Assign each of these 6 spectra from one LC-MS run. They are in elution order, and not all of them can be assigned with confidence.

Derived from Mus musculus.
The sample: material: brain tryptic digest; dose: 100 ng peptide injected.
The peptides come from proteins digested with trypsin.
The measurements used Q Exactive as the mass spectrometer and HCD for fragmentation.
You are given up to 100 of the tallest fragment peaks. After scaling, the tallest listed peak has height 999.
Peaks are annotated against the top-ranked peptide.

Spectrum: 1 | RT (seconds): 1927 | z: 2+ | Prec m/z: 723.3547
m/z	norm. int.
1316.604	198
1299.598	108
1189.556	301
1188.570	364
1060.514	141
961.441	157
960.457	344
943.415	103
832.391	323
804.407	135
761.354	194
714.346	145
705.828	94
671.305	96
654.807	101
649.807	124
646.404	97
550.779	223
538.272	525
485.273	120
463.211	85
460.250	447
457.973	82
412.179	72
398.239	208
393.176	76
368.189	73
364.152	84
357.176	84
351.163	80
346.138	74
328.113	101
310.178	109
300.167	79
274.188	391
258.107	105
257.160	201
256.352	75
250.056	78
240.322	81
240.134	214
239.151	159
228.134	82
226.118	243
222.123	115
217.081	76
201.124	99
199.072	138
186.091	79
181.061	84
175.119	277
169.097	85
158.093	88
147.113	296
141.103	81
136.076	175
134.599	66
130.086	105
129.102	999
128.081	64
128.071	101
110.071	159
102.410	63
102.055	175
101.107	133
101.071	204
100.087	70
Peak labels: 175.119 is y1 +R, 274.188 is y2 +V, 460.250 is y4 +GE, 761.354 is y6 +WD, 832.391 is y7 +A, 961.441 is y8 +Q(deam), 1060.514 is y9 +V, 1189.556 is y10 +E, 257.160 is b2 +KQ, 485.273 is b4 +EV, 158.093 is y1-NH3, 943.415 is y8-H2O, 1299.598 is y11-H2O, 239.151 is b2-H2O, 240.134 is b2-NH3, 368.189 is b3-H2O, 101.107 is a1, 714.346 is precursor-H2O++, 357.176 is QEV internal, 101.071 is imm(Q), 102.055 is imm(E)
Suggested sequence: KQEVQ(deam)AWDGEVR
Confidence: likely
Other contenders: KQEVQAWDGEVR via the M+1 peak - long shot
Deamidation and a 13C precursor both add about 1 Da.

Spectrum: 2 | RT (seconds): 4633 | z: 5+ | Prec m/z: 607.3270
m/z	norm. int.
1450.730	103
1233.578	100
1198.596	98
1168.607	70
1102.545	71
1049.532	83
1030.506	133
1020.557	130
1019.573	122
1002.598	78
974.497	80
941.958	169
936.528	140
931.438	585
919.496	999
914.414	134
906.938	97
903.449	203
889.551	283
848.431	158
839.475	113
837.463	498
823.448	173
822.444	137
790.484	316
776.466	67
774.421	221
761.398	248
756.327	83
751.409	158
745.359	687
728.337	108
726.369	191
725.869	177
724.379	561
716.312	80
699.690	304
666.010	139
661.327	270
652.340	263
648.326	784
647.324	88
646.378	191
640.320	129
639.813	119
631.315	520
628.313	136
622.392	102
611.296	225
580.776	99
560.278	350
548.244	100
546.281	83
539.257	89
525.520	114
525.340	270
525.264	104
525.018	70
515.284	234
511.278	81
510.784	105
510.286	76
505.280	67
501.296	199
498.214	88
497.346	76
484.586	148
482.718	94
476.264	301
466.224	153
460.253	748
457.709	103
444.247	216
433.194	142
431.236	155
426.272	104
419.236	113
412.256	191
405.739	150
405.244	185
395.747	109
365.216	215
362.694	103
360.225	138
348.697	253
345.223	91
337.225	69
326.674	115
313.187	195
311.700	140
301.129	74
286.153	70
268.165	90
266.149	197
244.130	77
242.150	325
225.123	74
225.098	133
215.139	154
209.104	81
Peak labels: 244.130 is y2 +D(-h2o)K, 444.247 is y4 +SL, 515.284 is y5 +A, 652.340 is y6 +H, 326.674 is y6++, 751.409 is y7 +V, 822.444 is y8 +A, 919.496 is y9 +P, 460.253 is y9++, 1020.557 is y10 +T, 510.784 is y10++, 1450.730 is y14, 725.869 is y14++, 941.958 is y18++, 628.313 is y18+++, 666.010 is y19+++ +L, 699.690 is y20+++ +T, 611.296 is b5, 724.379 is b6 +L, 362.694 is b6++, 837.463 is b7 +L, 419.236 is b7++, 936.528 is b8 +V, 761.398 is b21+++, 1019.573 is b9-H2O, 510.286 is b9-H2O++, 268.165 is PAV internal, 433.194 is ASHH internal, 476.264 is PAVHA internal, 498.214 is LSHC(cam) internal, 726.369 is y14++ isotope
Suggested sequence: LLSHC(cam)LLVTLASHHPADFTPAVHASLD(-h2o)K
Confidence: likely
Other contenders: LLSHC(cam)LLVTLASHHPADFTPAVHAS(-h2o)LDK - long shot
The fragments leave the site open.

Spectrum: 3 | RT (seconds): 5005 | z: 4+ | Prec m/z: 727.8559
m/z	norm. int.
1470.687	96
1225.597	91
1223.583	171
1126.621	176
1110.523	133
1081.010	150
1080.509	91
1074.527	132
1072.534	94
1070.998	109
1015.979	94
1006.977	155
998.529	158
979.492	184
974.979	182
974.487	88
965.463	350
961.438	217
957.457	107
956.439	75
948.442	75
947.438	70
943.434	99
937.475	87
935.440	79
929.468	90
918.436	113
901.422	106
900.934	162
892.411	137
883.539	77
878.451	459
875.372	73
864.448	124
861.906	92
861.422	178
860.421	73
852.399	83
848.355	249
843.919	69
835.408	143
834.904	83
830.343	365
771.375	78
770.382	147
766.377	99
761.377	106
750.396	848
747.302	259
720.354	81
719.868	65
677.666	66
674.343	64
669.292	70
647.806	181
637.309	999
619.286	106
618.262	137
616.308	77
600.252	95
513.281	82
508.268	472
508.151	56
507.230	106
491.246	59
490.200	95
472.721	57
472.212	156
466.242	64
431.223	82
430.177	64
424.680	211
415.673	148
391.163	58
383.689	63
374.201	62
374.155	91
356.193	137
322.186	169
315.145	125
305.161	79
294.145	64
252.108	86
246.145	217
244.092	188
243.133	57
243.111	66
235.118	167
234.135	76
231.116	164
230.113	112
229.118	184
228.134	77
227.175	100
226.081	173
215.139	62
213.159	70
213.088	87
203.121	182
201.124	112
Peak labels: 322.186 is y2 +FR, 508.268 is y3 +W, 637.309 is y4 +E, 750.396 is y5 +I, 878.451 is y6 +Q, 979.492 is y7 +T, 1470.687 is y11, 861.422 is y13++ +NH, 974.487 is y15++ +LL, 235.118 is b2 +HP, 507.230 is b5 +NGT, 618.262 is b6 +Q(-nh3), 747.302 is b7 +E, 374.155 is b7++, 848.355 is b8 +T, 424.680 is b8++, 961.438 is b9 +I, 1074.527 is b10 +L, 719.868 is b13++ +LNH, 770.382 is b14++ +T, 843.919 is b15++ +F, 900.934 is b16++ +N, 965.463 is b17++ +E, 1015.979 is b18++ +T, 677.666 is b18+++, 720.354 is b19+++ +Q, 305.161 is y2-NH3, 491.246 is y3-NH3, 619.286 is y4-H2O, 431.223 is y6-NH3++, 852.399 is y13-H2O++, 1072.534 is y17-H2O++, 490.200 is b5-NH3, 600.252 is b6-H2O, 830.343 is b8-H2O, 415.673 is b8-H2O++, 943.434 is b9-H2O, 472.212 is b9-H2O++, 761.377 is b14-H2O++, 834.904 is b15-H2O++, 835.408 is b15-NH3++, 892.411 is b16-NH3++, 956.439 is b17-H2O++, 1006.977 is b18-H2O++, 1070.998 is b19-H2O++, 213.088 is TQ(-nh3) internal, 215.139 is TI internal, 226.081 is NE-H2O internal, 227.175 is IL internal, 228.134 is LN internal, 230.113 is TQ internal, 243.133 is IE internal, 244.092 is NE internal, 252.108 is NH internal, 391.163 is FNE internal, 466.242 is LNHT internal
Suggested sequence: HPNGTQ(-nh3)ETILLNHTFNETQIEWFR
Confidence: toss-up
Other contenders: HPN(-nh3)GTQETILLNHTFNETQIEWFR - long shot
The fragments leave the site open.

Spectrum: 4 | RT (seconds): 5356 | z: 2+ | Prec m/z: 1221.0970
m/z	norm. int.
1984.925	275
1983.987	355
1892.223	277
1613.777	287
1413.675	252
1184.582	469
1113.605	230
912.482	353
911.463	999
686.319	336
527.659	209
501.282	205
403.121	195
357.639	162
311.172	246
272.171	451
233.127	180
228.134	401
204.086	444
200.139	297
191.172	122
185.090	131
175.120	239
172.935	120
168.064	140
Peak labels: -
Suggested sequence: not identified

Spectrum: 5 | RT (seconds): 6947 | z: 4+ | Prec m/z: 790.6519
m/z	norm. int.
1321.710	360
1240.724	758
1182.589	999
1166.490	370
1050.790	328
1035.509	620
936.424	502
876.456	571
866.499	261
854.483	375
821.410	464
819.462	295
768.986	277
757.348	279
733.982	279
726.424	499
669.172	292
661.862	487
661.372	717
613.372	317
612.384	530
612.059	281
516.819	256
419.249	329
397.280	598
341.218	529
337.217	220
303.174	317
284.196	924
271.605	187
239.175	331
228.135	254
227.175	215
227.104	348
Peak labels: 303.174 is y2 +QR, 612.384 is y5 +PLV, 726.424 is y6 +N, 854.483 is y7 +Q, 1321.710 is y11, 661.372 is y11++
Suggested sequence: LDLDNSGSLSVEEFMSLPELQQNPLVQR via the M+1 peak
Confidence: toss-up
Other contenders: LDLDN(deam)SGSLSVEEFMSLPELQQNPLVQR - long shot
Deamidation and a 13C precursor both add about 1 Da.

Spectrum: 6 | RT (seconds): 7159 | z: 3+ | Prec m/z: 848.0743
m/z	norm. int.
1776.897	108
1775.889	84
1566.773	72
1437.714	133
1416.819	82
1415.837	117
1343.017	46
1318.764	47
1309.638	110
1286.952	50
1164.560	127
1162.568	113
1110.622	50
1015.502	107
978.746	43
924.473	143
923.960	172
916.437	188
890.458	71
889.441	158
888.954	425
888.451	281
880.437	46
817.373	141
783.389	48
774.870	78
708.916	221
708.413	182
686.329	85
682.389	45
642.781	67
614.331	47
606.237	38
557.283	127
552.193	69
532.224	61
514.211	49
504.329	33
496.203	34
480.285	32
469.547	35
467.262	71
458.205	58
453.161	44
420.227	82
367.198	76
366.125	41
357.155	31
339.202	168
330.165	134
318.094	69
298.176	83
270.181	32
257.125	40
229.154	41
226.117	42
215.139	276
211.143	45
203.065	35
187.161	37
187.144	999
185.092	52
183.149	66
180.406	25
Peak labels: 420.227 is y3 +C(cam)LK, 557.283 is y4 +H, 686.329 is y5 +E, 817.373 is y6 +M, 916.437 is y7 +V, 1015.502 is y8 +V, 1162.568 is y9 +F, 1309.638 is y10 +F, 1437.714 is y11 +Q, 783.389 is y12++ +Q, 1775.889 is y14 +PL, 888.451 is y14++, 923.960 is y15++ +A, 215.139 is b2 +TL, 330.165 is b3 +D, 532.224 is b5 +SD, 774.870 is y12-NH3++, 514.211 is b5-H2O, 187.144 is a2, 183.149 is PL-CO internal, 203.065 is DS internal, 211.143 is PL internal, 257.125 is QQ internal, 318.094 is DSD internal, 339.202 is PLQ internal, 467.262 is PLQQ internal, 614.331 is PLQQF internal, 888.954 is y14++ isotope, 1776.897 is y14 isotope
Suggested sequence: TLDSDYAPLQQFFVVMEHC(cam)LK via the M+1 peak
Confidence: very likely
Mods: carbamidomethylation on C19
Matched intensity: 65%